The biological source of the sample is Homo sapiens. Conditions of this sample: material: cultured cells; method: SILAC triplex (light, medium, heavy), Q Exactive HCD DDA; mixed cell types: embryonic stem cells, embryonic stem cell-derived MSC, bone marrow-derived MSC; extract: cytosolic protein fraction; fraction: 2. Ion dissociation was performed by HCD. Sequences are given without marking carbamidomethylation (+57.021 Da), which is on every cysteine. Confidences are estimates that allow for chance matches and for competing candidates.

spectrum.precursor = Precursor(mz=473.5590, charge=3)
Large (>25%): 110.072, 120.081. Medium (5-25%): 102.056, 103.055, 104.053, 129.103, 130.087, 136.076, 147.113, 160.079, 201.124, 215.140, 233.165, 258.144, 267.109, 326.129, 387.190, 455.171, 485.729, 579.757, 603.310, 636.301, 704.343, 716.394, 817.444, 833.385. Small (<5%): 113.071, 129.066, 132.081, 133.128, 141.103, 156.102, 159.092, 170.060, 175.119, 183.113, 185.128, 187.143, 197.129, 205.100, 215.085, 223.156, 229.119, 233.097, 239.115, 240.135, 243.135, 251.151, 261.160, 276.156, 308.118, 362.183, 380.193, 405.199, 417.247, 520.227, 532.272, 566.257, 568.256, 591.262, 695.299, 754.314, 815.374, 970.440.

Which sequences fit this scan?
FLGMHEIADEEK (0.99)

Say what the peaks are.
imm(E) 102.06; imm(M) 104.05; imm(H) 110.07; imm(F) 120.08; y1-H2O 129.10; y1-NH3 130.09; y1 147.11; IA internal 185.13; EI-CO internal 215.14; a2 233.17; HE-CO internal 239.12; EI internal 243.14; y2-H2O 258.14; b2 261.16; HE internal 267.11; y2 276.16; GMH internal 326.13; HEI-H2O internal 362.18; HEI internal 380.19; y3-H2O 387.19; y3 405.20; GMHE internal 455.17; y8++ 485.73; y4 520.23; y10++ 579.76; y5 591.26; y11++ 636.30; y6 704.34; y7-H2O 815.37; y7 833.39; y8 970.44